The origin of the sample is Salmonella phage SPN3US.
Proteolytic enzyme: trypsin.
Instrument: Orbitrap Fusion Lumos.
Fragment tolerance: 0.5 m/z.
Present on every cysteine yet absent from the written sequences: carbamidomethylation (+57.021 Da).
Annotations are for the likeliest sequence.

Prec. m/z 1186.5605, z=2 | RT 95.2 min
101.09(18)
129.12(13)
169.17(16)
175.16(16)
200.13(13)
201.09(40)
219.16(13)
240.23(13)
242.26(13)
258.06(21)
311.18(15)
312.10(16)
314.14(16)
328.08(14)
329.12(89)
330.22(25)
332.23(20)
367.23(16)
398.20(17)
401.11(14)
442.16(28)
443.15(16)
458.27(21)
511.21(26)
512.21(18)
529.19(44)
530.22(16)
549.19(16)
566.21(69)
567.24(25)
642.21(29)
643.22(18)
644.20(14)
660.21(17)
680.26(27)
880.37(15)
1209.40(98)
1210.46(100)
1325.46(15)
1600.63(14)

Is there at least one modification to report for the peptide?
No, none.

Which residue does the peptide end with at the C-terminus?
It is arginine (R).

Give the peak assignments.
175.16 is y1 +R, 566.21 is y4 +PYM, 680.26 is y5 +N, 880.37 is y7 +SL, 1209.40 is y10 +PMT, 201.09 is b2 +AE, 329.12 is b3 +Q, 442.16 is b4 +I, 529.19 is b5 +S, 660.21 is b6 +M, 549.19 is y4-NH3, 311.18 is b3-H2O, 312.10 is b3-NH3, 511.21 is b5-H2O, 642.21 is b6-H2O, 530.22 is b5 iso1, 567.24 is y4 iso1

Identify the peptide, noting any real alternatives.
{"AEQISMIFQDPMTSLNPYMR": "very strong, 99%"}

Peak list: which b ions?
b2, b3, b4, b5 and b6.